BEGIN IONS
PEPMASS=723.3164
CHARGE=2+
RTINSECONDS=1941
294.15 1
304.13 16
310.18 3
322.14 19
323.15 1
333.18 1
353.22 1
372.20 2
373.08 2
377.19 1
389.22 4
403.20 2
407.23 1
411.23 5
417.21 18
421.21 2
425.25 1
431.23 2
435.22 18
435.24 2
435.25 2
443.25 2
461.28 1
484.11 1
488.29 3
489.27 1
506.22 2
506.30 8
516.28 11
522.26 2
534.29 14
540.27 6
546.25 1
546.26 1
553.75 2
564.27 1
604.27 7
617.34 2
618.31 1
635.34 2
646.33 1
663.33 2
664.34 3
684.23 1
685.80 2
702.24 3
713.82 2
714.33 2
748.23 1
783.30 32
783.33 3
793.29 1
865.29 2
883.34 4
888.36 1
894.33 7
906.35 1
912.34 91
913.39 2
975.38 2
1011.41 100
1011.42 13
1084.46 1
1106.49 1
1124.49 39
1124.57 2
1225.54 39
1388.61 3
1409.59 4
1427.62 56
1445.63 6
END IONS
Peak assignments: {"310.18": "y2 +YK", "411.23": "y3 +T", "540.27": "y4 +E", "783.30": "y5 +Y[+79.9663]", "912.34": "y6 +E", "1011.41": "y7 +V", "506.22": "y7^2+", "1124.49": "y8 +L", "1225.54": "y9 +T", "1388.61": "y10 +Y", "322.14": "b3 +GYT", "435.22": "b4 +L", "534.29": "b5 +V", "663.33": "b6 +E", "906.35": "b7 +Y[+79.9663]", "522.26": "y4-H2O", "894.33": "y6-H2O", "1106.49": "y8-H2O", "553.75": "y8-H2O^2+", "604.27": "y9-H2O^2+", "685.80": "y10-H2O^2+", "304.13": "b3-H2O", "417.21": "b4-H2O", "516.28": "b5-H2O", "888.36": "b7-H2O", "294.15": "a3", "407.23": "a4", "506.30": "a5", "635.34": "a6", "1445.63": "precursor", "373.08": "internal EY[+79.9663]", "443.25": "internal TLVE"}
Hits:
1. GYTLVEY[+79.9663]ETYK: 99%
Modified residues: phosphorylation on Y7
Molecular formula: C64H93N12O24P
Monoisotopic mass: 1444.6163 Da
Mass error: +1.3 ppm
Protein: RNA-binding protein 8A (RBM8A, Q9Y5S9)
Residues: 115-125
Species: Homo sapiens
Neutral mass: 1444.618 Da

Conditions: The biological source of the sample is Homo sapiens. Proteins were proteolysed with trypsin.